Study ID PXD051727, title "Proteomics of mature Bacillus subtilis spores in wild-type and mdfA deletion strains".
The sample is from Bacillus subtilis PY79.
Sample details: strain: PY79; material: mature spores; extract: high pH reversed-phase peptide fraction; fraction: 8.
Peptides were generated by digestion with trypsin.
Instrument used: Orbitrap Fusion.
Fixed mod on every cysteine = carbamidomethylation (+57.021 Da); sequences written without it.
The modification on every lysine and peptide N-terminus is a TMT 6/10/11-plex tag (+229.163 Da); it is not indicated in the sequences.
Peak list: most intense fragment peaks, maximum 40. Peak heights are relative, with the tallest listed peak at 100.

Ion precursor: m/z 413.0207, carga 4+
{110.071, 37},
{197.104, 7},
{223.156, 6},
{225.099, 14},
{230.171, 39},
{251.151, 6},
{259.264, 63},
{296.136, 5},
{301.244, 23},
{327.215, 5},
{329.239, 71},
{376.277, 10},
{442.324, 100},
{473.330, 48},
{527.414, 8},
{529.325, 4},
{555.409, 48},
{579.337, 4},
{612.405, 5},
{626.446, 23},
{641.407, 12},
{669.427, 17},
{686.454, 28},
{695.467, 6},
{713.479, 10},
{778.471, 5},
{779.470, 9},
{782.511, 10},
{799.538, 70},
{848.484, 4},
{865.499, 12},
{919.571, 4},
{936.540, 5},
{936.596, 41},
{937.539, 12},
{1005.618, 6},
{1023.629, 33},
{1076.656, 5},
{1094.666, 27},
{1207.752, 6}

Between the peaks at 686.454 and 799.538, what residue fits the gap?
Here the gap is 113.084, a match for leucine or isoleucine (L/I) with its residue mass of 113.084.

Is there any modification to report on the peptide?
No, none.

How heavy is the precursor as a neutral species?
M = (m/z − 1.00728) × 4 = 1648.054 Da.

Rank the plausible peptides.
VLLASHLGRPK (prob. 0.99)

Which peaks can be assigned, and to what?
y1 (376.28) | y2 (473.33) | y4 (686.45) | y5 (799.54) | y6 (936.60) | y7 (1023.63) | y8 (1094.67) | y9 (1207.75) | b1 (329.24) | b2 (442.32) | b3 (555.41) | b4 (626.45) | b5 (713.48) | y3-NH3 (612.41) | y4-NH3 (669.43) | y5-NH3 (782.51) | y6-NH3 (919.57) | y7-H2O (1005.62) | y8-H2O (1076.66) | b5-H2O (695.47) | a1 (301.24) | a3 (527.41) | int. SH-CO (197.10) | int. HL-CO (223.16) | int. SH (225.10) | int. HL (251.15) | int. ASH (296.14) | int. LGR (327.22) | Imm-H (110.07) | tag ion (230.17)

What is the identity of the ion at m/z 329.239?
The ion at m/z 329.239 is b1, corresponding to the first residue (V), charge 1+.

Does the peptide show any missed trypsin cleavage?
Missed sites: 0.

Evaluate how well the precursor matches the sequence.
The deviation from the calculated m/z of 413.0211 is -1.0 ppm.